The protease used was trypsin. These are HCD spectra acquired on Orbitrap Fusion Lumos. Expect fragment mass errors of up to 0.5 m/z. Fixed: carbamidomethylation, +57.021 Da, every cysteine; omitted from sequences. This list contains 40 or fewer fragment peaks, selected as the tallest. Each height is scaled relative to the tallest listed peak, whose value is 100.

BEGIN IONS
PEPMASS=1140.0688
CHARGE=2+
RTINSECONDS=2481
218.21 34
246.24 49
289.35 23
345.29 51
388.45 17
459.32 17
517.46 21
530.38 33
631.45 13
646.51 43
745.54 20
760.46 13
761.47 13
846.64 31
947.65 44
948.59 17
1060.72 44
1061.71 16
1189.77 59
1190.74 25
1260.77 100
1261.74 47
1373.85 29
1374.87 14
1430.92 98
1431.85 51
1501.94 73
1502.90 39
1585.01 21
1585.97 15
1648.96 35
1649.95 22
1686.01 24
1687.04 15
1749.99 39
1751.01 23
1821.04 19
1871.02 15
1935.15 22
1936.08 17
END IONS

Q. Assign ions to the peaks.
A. 289.35: y3 +AAK | 388.45: y4 +V | 517.46: y5 +E | 646.51: y6 +E | 745.54: y7 +V | 846.64: y8 +T | 947.65: y9 +T | 1060.72: y10 +L | 1189.77: y11 +E | 1260.77: y12 +A | 1373.85: y13 +L | 1430.92: y14 +G | 1501.94: y15 +A | 1648.96: y16 +M[Oxidation] | 1749.99: y17 +T | 1821.04: y18 +A | 1935.15: y19 +N | 246.24: b2 +NM | 345.29: b3 +V | 459.32: b4 +N | 530.38: b5 +A | 631.45: b6 +T | 760.46: b7-H2O | 218.21: a2 or y2 | 948.59: y9 M+1 | 1061.71: y10 M+1 | 1190.74: y11 M+1 | 1261.74: y12 M+1 | 1374.87: y13 M+1 | 1431.85: y14 M+1 | 1502.90: y15 M+1 | 1649.95: y16 M+1 | 1751.01: y17 M+1 | 1936.08: y19 M+1

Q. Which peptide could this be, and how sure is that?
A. NMVNATM[Oxidation]AGLAELTTVEEVAAK (confidence 99%)

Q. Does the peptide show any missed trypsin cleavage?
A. No.

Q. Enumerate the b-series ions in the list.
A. b2, b3, b4, b5 and b6.

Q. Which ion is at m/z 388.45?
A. m/z 388.45, ion y4, the last 4 residues (VAAK), charge 1+.